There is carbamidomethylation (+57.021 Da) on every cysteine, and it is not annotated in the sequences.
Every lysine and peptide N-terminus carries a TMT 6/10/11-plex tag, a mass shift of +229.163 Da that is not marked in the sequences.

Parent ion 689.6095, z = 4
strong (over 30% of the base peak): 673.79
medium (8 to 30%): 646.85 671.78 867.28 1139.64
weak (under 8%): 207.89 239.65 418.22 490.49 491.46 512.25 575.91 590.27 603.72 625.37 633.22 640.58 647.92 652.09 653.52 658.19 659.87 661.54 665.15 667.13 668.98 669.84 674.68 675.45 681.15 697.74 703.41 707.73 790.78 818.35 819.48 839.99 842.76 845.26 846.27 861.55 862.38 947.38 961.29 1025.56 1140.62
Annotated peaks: 512.25 is y10(3+) | 646.85 is y13(3+) | 839.99 is b10(2+) | 1025.56 is b13(2+) | 1139.64 is b15(2+)
Putative peptide: NFVIDECDKVLEELDM(ox)RR (confident)
Mods: oxidation on M16; Elemental formula: C112[13C]8H197N29[15N]2O38S2; Precursor mass error: +0.1 ppm; Backbone bonds with an ion: 5 of 17; Source protein: ATP-dependent RNA helicase SUB2 (SUB2, Q07478); Organism: Saccharomyces cerevisiae

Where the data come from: Sample origin: Saccharomyces cerevisiae. Low-resolution MS/MS; allow 0.5 m/z on fragment masses.